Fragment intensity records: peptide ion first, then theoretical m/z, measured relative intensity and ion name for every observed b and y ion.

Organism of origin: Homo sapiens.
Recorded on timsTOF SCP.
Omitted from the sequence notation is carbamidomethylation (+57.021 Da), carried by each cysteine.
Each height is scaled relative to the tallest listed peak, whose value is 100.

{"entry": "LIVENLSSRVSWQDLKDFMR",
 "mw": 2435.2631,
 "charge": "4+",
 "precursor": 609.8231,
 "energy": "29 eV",
 "productMz": [227.1754, 326.2438, 405.2206, 453.2278, 568.2548, 619.8030, 696.3497, 809.4338, 877.9358, 924.4608, 934.4778, 991.4993, 1052.5193, 1056.0205],
 "ab": [89, 68, 98, 100, 40, 52, 54, 45, 68, 60, 67, 23, 72, 67],
 "ion": ["b2", "b3", "y6^2", "y3", "y4", "y9^2", "y5", "y6", "y14^2", "y7", "y15^2", "y16^2", "y8", "y17^2"]}

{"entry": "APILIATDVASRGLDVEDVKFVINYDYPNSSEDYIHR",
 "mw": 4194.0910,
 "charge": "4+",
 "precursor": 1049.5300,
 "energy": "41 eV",
 "productMz": [395.2653, 508.3493, 579.3865, 609.2809, 689.9062, 690.8126, 703.3522, 894.5295, 1120.5018],
 "ab": [52, 45, 100, 61, 53, 72, 52, 21, 85],
 "ion": ["b4", "b5", "b6", "y10^2", "b14^2", "y11^2", "y5", "b9", "y9"]}

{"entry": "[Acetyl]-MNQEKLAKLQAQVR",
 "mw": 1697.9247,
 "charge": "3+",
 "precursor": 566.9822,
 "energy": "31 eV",
 "productMz": [402.2459, 416.1598, 421.7640, 457.2825, 473.2831, 513.8246, 545.2025, 549.8024, 577.8721, 601.3416, 642.3933, 649.3503, 673.2974, 706.4226, 714.4257, 763.4441, 786.3815, 842.5207, 857.4186, 913.5578, 985.5135, 1026.6418, 1283.7794],
 "ab": [83, 37, 74, 74, 58, 50, 43, 47, 33, 100, 47, 40, 43, 57, 50, 40, 42, 33, 40, 47, 43, 70, 34],
 "ion": ["y3", "b3", "y7^2", "y8^2", "y4", "y9^2", "b4", "b9^2", "y10^2", "y5", "y11^2", "b11^2", "b5", "y12^2", "y6", "y13^2", "b6", "y7", "b7", "y8", "b8", "y9", "y11"]}

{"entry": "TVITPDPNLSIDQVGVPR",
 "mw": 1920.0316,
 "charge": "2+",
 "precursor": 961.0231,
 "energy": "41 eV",
 "productMz": [201.1234, 272.1717, 314.2074, 371.2401, 415.2551, 428.2616, 512.3079, 527.3300, 627.3348, 655.3886, 770.4155, 883.4996, 951.5146, 970.5316, 1038.5466, 1083.6157, 1197.6586, 1294.7114, 1506.7911, 1607.8387],
 "ab": [24, 18, 22, 6, 100, 29, 9, 14, 10, 12, 31, 19, 24, 20, 14, 7, 12, 12, 6, 7],
 "ion": ["b2", "y2", "b3", "y3", "b4", "y4", "b5", "y5", "b6", "y6", "y7", "y8", "b9", "y9", "b10", "y10", "y11", "y12", "y14", "y15"]}

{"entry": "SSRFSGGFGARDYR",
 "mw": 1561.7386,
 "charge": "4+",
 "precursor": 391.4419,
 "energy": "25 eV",
 "productMz": [305.1588, 331.1725, 338.1823, 340.6774, 369.1881, 442.7223, 471.2330, 478.2408, 499.7438, 543.2598],
 "ab": [66, 63, 54, 100, 89, 91, 73, 50, 49, 59],
 "ion": ["y4^2", "b3", "y2", "y5^2", "y6^2", "y7^2", "y8^2", "b4", "y9^2", "y10^2"]}

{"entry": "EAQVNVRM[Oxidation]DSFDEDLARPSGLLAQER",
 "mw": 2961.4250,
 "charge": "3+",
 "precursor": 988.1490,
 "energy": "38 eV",
 "productMz": [329.1456, 428.2140, 542.2569, 616.3413, 655.8806, 777.9153, 952.4791],
 "ab": [100, 51, 67, 36, 68, 78, 51],
 "ion": ["b3", "b4", "b5", "y5", "y12^2", "y14^2", "y17^2"]}

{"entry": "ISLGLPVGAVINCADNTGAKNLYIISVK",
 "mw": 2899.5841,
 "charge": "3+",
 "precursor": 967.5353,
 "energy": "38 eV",
 "productMz": [246.1812, 314.2074, 333.2133, 371.2289, 446.2973, 484.3130, 539.3370, 559.3813, 581.3657, 680.4341, 722.4447, 737.4556, 803.9436, 808.4927, 835.5287, 907.5612, 940.9803, 949.5717, 1047.0566, 1111.0859, 1209.1465],
 "ab": [14, 18, 31, 100, 21, 58, 15, 15, 22, 20, 11, 12, 17, 10, 20, 11, 32, 12, 15, 11, 13],
 "ion": ["y2", "b3", "y3", "b4", "y4", "b5", "y9^2", "y5", "b6", "b7", "y6", "b8", "y15^2", "b9", "y7", "b10", "y17^2", "y8", "y19^2", "y21^2", "y23^2"]}

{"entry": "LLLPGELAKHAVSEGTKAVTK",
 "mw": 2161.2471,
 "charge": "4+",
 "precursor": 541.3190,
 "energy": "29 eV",
 "productMz": [227.1754, 248.1605, 340.2595, 347.2289, 418.2660, 460.7560, 468.2999, 510.2902, 545.8088, 546.3610, 614.3383, 647.4086, 678.3857, 704.4301, 713.9042, 770.4463, 833.4727, 834.9676, 863.4783, 920.5048, 1019.5732, 1090.6102],
 "ab": [61, 24, 74, 42, 50, 80, 62, 76, 32, 13, 71, 57, 41, 43, 35, 100, 35, 52, 50, 62, 53, 21],
 "ion": ["b2", "y2", "b3", "y3", "y4", "y9^2", "b9^2", "y10^2", "y11^2", "y5", "y12^2", "y6", "y13^2", "y7", "y14^2", "y15^2", "y8", "y16^2", "y17^2", "y9", "y10", "y11"]}